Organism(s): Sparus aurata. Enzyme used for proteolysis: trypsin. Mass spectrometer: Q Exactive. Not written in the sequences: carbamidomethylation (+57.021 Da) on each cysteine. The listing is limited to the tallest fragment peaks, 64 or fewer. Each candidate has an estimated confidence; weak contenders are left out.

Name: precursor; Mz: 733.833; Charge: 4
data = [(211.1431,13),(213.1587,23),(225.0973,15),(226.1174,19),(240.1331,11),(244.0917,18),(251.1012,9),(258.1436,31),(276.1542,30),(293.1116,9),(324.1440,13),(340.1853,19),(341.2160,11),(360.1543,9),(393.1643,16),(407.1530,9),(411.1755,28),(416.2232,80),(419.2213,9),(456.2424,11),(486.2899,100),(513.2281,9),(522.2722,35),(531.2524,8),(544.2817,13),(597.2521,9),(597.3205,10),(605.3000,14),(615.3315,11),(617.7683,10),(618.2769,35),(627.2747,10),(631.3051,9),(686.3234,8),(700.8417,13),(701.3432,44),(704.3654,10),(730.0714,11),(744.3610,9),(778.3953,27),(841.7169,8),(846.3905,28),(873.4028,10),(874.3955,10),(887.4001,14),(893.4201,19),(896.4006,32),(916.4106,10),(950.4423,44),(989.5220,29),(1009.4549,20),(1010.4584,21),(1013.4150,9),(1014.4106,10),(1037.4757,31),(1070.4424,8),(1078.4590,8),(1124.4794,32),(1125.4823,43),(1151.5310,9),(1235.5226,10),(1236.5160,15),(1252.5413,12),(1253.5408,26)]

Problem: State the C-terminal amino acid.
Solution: K = lysine.

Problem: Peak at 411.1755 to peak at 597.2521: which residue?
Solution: The residue mass of tryptophan (W) is 186.0793, which matches the gap of 186.0766.

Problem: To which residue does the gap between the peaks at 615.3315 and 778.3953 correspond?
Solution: Gap of 163.0638 observed, consistent with residue mass 163.0633 for tyrosine (Y).

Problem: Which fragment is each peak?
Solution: y2 276.15, y4 486.29, y5 615.33, y6 778.40, y7 893.42, y8 950.44, y9 1037.48, y16(2+) 896.40, b3 411.18, b4 597.25, b8 1013.42, y2-H2O 258.14, y5-H2O 597.32, y16-H2O(2+) 887.40, b3-H2O 393.16, b9-NH3 1124.48, internal-EPI 340.19, internal-PDKGD 513.23, b8 M+1 1014.41, b9-NH3 M+1 1125.48

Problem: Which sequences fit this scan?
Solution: WSHWTNSNKPDKGDQNSGDYEPIEK
Conf.: confident

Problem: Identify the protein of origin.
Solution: Mucin-2-like (A0A671WQB2), residues 488 to 512 (shared; other genes: 1).

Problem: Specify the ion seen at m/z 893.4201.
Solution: The peak at m/z 893.4201 is y7: the last 7 residues (DYEPIEK), charge 1+.

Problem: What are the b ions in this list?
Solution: b3, b4 and b8.

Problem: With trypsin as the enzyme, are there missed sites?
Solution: The count is 1, after K12.